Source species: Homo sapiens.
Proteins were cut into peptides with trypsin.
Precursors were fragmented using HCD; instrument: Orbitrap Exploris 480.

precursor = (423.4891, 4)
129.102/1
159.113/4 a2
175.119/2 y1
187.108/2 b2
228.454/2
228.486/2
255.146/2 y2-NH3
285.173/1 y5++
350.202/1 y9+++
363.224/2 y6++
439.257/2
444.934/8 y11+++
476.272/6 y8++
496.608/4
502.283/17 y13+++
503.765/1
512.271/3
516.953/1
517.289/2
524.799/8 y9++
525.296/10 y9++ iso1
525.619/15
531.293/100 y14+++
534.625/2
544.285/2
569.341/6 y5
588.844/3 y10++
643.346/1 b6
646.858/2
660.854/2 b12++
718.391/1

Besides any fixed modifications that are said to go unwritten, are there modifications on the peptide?
No modifications to list.

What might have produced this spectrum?
* VSGDRKPPERPTVPR	99%

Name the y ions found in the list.
y1, y5, y6, y8, y9, y10, y11, y13 and y14.

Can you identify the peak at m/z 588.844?
The annotation at m/z 588.844 is y10++, which stands for the last 10 residues (KPPERPTVPR), charge 2+.